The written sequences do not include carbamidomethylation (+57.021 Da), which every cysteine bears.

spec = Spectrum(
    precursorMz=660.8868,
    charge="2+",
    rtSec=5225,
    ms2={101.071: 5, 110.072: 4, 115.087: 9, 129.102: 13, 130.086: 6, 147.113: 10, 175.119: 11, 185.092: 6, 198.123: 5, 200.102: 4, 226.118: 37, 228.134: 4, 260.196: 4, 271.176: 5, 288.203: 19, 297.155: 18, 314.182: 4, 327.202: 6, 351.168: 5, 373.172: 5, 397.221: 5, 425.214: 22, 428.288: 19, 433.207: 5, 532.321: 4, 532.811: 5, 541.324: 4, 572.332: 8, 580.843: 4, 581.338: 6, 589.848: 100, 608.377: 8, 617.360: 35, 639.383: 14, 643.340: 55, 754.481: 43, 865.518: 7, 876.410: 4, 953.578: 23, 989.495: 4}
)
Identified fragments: y1 at 147.113 | y2 at 260.196 | y4 at 428.288 | y7 at 754.481 | y9 at 953.578 | y10^2 at 541.324 | y11^2 at 589.848 | y1-18 at 129.102 | y1-17 at 130.086 | y8-17 at 865.518 | y10-18^2 at 532.321 | y10-17^2 at 532.811 | y11-18^2 at 580.843 | y11-17^2 at 581.338 | b3-17 at 351.168 | a1 at 115.087 | int. PQ-28 at 198.123 | int. QA at 200.102 | int. PQ at 226.118 | int. PQA at 297.155 | int. PTK at 327.202 | int. PQAQ at 425.214 | int. PTKPAL at 608.377 | imm. Q at 101.071
Leading candidate: (carb)-VPQAQPTKPALK (99%)
Elemental formula: C59H101N17O17
Theoretical neutral mass: 1319.7561 Da
Matched intensity: 66%
Backbone bonds with an ion: 7 of 11
Protein match: Double-stranded RNA-binding protein Staufen homolog 1 (STAU1, O95793)
Order not shown by the fragments: A4-Q5, P6-K8, P9-A10

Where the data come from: Species of origin: Homo sapiens. The sample: material: cell line; strain: KURAMOCHI. Digestion of the proteins employed trypsin. Ion dissociation was performed by HCD.